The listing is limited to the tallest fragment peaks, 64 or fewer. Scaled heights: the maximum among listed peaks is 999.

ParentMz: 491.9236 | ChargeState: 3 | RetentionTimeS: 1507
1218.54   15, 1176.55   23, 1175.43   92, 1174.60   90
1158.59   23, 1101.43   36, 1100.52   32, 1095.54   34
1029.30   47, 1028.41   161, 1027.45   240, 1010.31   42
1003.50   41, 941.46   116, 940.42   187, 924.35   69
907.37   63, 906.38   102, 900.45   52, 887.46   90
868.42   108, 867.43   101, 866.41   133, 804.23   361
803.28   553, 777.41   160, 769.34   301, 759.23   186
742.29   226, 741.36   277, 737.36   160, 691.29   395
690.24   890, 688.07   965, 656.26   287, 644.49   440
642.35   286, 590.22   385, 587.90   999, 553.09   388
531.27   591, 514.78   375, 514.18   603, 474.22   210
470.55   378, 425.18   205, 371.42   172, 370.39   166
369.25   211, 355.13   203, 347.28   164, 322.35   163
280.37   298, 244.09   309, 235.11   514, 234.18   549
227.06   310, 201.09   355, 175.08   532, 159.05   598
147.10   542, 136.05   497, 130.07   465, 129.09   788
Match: VSLFSHLHQYSR (99%)
Modifications: none; Chemical formula: C67H100N20O18; Monoisotopic mass: 1472.7524 Da; Precursor mass error: -2.4 ppm; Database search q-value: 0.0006
Identified fragments: {"136.05": "Imm-Y", "159.05": "a2", "175.08": "y1", "425.18": "y3", "470.55": "y7++", "514.18": "y8++", "553.09": "y4", "587.90": "y9++", "644.49": "y10++", "688.07": "y11++", "690.24": "y5", "691.29": "y5 M+1", "803.28": "y6", "804.23": "y6 M+1", "940.42": "y7", "941.46": "y7 M+1", "1010.31": "y8-NH3", "1027.45": "y8", "1028.41": "y8 M+1", "1174.60": "y9"}

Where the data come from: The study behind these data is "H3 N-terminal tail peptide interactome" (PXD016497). The analysed material came from Xenopus laevis. Sample conditions: material: egg extract; extract: biotinylated H3.3 N-terminal tail peptide pull-down, streptavidin beads. The proteins underwent trypsin digestion. Fragmentation: HCD; instrument: Orbitrap Fusion. Fragments were measured at unit resolution, so match them within 0.5 m/z.